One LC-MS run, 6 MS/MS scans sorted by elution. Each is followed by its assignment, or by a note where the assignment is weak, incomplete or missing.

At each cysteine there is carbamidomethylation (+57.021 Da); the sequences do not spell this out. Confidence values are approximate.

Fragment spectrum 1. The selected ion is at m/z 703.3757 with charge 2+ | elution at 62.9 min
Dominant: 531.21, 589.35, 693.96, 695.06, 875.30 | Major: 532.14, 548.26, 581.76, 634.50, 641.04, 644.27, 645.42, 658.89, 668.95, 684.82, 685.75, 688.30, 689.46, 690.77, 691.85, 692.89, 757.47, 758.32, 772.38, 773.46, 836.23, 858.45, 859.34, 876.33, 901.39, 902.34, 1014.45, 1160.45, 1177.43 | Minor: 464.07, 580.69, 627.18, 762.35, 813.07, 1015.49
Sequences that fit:
1) VEYLEQLPGMVK, probability 99%
Share of listed intensity explained: 45%
Residues whose order the peaks leave open: V1-E2, P8-M10, V11-K12
Peak labels:
531.21: y5
532.14: y5 M+1
589.35: y10 2+
644.27: y6
693.96: precursor-H2O 2+
762.35: b6
772.38: y7
875.30: b7
876.33: b7 M+1
901.39: y8
902.34: y8 M+1
1014.45: y9
1160.45: b10
1177.43: y10

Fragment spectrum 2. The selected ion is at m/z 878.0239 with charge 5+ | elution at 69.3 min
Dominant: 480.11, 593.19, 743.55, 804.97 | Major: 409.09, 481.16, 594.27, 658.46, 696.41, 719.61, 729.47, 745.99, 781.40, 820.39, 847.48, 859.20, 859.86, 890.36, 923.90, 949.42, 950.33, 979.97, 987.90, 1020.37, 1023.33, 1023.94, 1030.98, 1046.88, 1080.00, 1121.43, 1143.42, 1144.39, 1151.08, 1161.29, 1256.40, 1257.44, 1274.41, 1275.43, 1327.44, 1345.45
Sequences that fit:
1) HEAFESDLAAHQDRVEHIAALAQELNELDYHEAASVNSR, probability 90%
Share of listed intensity explained: 25%
Residues whose order the peaks leave open: H1-D7, L8-I18, A22-Q23, E24-N26, E27-L28, D29-R39
Peak labels:
409.09: b7 2+
743.55: b20 3+
745.99: y13 2+
781.40: b21 3+
847.48: b23 3+
923.90: y16 2+
1023.94: y18 2+
1046.88: b28 3+
1080.00: y19 2+
1151.08: y21 2+

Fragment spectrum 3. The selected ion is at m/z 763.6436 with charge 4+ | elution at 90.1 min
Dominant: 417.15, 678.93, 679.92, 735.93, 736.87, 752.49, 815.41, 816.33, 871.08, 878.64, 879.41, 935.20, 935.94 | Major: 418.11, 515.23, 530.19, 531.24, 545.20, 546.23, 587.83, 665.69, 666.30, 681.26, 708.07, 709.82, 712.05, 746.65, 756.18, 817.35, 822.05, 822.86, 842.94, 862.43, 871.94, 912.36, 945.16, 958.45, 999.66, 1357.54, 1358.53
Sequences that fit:
1) LVIANALIEDEGEYVFTPDAYNVPLSAK, probability 60%
Peak labels:
515.23: y5
587.83: y11 2+
712.05: y13 2+
815.41: b15 2+
842.94: y15 2+
935.94: y17 2+

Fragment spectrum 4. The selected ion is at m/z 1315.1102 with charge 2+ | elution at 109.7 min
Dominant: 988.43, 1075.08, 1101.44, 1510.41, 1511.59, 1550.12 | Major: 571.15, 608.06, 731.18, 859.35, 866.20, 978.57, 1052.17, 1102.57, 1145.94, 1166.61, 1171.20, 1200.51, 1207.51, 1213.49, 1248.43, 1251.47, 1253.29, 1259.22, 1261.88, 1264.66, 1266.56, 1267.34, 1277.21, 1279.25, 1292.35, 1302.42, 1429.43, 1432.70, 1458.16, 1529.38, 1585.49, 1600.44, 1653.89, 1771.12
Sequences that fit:
1) [Gln->pyro-Glu]-QWPGDAVEMEMATVLEQCPSIVR, probability 90%
Share of listed intensity explained: 27%
Residues whose order the peaks leave open: Q1-W2, P3-E8, M9-T13, P19-R23
Peak labels:
571.15: y5
731.18: y6
859.35: y7
866.20: b8
988.43: y8
1101.44: y9
1102.57: y9 M+1
1166.61: y21 2+
1200.51: y10
1429.43: b13

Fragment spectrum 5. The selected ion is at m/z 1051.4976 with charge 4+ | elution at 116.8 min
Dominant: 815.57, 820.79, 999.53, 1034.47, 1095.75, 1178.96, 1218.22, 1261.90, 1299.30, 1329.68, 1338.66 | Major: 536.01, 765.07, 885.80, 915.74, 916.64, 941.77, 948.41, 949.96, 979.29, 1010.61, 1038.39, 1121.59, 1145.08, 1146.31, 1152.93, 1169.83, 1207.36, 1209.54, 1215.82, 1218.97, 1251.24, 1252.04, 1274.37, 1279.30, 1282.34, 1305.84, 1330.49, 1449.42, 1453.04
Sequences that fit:
1) MLGQTPTKEELDAIIEEVDEDGSGTIDFEEFLVM[Oxidation]MVR, probability 45%
2) MLGQTPTKEELDAIIEEVDEDGSGTIDFEEFLVMM[Oxidation]VR, probability 40%
The fragments leave the site open.
Peak labels for the leading candidate:
820.79: b15 2+
885.80: b16 2+
949.96: b17 2+
999.53: b18 2+
1121.59: b20 2+
1152.93: y20 2+
1178.96: b21 2+
1207.36: b22 2+
1251.24: b23 2+
1282.34: y22 2+
1338.66: y23 2+

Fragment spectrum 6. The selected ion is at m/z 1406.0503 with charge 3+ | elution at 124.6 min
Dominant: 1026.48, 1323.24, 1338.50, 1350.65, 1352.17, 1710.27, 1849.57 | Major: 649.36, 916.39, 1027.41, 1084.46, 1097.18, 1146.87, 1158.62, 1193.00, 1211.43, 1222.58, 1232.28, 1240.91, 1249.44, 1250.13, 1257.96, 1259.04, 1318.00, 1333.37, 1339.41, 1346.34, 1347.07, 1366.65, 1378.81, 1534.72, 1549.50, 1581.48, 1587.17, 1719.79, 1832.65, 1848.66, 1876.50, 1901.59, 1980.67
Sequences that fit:
1) VFLVGDYSSSAEFFVTVAVFAFLYSMGALATYIFLQNK, probability 60%
Peak labels:
649.36: y5
1026.48: y8
1027.41: y8 M+1
1097.18: y9
1193.00: b22 2+
1249.44: b23 2+
1338.50: y12
1339.41: y12 M+1
1549.50: b14
1581.48: y28 2+
1719.79: y15
1832.65: y16
1848.66: b17

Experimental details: The proteins were cleaved with trypsin. MS2 fragmentation method: CID. The fragment scans are low resolution (about ±0.5 m/z).